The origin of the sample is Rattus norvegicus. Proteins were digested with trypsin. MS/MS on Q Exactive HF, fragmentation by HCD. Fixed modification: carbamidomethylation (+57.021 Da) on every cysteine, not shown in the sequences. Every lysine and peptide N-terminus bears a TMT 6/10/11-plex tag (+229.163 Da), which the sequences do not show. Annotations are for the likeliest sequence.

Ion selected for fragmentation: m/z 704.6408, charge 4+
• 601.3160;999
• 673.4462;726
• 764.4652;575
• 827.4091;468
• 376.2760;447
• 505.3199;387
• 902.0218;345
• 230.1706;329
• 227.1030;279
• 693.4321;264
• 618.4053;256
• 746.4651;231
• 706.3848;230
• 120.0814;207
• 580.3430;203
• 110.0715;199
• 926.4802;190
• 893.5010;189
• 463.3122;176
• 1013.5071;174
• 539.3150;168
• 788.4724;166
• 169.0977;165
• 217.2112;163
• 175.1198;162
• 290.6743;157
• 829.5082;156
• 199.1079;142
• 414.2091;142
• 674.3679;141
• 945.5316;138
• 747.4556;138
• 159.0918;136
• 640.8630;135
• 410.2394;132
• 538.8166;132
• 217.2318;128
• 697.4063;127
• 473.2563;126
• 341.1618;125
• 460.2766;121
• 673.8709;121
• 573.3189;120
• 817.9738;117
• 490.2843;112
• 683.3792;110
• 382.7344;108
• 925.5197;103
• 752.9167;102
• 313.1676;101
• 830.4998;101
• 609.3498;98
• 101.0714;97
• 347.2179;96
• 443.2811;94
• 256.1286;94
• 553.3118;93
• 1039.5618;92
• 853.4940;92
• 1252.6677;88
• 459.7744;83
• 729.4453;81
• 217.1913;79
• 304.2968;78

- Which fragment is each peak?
  101.07 -> imm. Q, 110.07 -> imm. H, 169.10 -> PA internal, 199.11 -> PE-28 internal, 227.10 -> PE internal, 230.17 -> tag ion, 256.13 -> SPA internal, 376.28 -> y1, 410.24 -> PALQ internal, 463.31 -> y2, 473.26 -> b2, 573.32 -> a3, 601.32 -> b3, 640.86 -> y9^2+, 673.45 -> y4, 697.41 -> y10^2+, 752.92 -> y11-17^2+, 788.47 -> y5, 817.97 -> y12^2+, 827.41 -> b5, 853.49 -> y13^2+, 893.50 -> y14-17^2+, 902.02 -> y14^2+, 926.48 -> b6, 945.53 -> y15^2+, 1013.51 -> b7

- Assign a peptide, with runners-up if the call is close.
  ENQPEVSPALQLLQNHDPISK [0.99]
Probably mixed in: NVHLAPGWLM[+15.9949]QLEK (3+), giving 443.28 -> b2, 505.32 -> y2, 580.34 -> b3, 618.41 -> y3, 746.47 -> y4, 764.47 -> b5